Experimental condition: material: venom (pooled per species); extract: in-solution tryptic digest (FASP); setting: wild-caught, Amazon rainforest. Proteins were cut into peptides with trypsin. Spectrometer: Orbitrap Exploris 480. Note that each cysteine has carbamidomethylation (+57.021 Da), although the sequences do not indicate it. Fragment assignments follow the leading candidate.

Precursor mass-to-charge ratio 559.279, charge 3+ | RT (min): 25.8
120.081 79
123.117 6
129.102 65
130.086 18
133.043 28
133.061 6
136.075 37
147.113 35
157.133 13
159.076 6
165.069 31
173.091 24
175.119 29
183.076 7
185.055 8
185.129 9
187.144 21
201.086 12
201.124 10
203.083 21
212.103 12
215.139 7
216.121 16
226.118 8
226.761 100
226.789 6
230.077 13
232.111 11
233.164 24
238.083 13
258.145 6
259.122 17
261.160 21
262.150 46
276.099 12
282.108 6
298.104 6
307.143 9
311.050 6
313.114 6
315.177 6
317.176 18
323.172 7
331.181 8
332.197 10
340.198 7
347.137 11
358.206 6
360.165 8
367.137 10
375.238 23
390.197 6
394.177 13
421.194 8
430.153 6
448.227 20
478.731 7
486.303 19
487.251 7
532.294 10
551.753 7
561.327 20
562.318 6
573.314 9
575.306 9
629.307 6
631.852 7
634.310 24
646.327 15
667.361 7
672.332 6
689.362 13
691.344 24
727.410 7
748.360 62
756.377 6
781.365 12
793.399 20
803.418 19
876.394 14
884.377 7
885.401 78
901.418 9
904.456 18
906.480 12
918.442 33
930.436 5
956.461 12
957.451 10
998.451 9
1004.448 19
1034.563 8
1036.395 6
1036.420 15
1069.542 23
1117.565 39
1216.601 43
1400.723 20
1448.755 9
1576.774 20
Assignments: 147.113: y1 +K, 390.197: y3 +NE, 691.344: y6 +PGF, 748.360: y7 +G, 956.461: y9 +AH, 478.731: y9(2+), 1069.542: y10 +L, 1216.601: y11 +F, 1400.723: y13 +AI, 276.099: b2 +M[+15.9949]Q, 347.137: b3 +A, 129.102: y1-H2O, 130.086: y1-NH3, 258.145: y2-H2O, 756.377: y14-NH3(2+), 212.103: b2-CH4SO, 727.410: b7-CH4SO, 332.197: AIF internal, 120.081: F immonium
Proposed peptide: M[+15.9949]QAIFLAHGPGFNEK, confident, 99%
Modified residues: oxidation on M1 | Intensity explained: 27% | Backbone bonds with an ion: 9 of 14 | Protein: BATXPDE1 (A0A1L8D6B7) | Observed mass: 1674.815 Da | Termini: one end was not made by the enzyme | Order not shown by the fragments: M1-Q2, A7-H8, P10-F12, N13-E14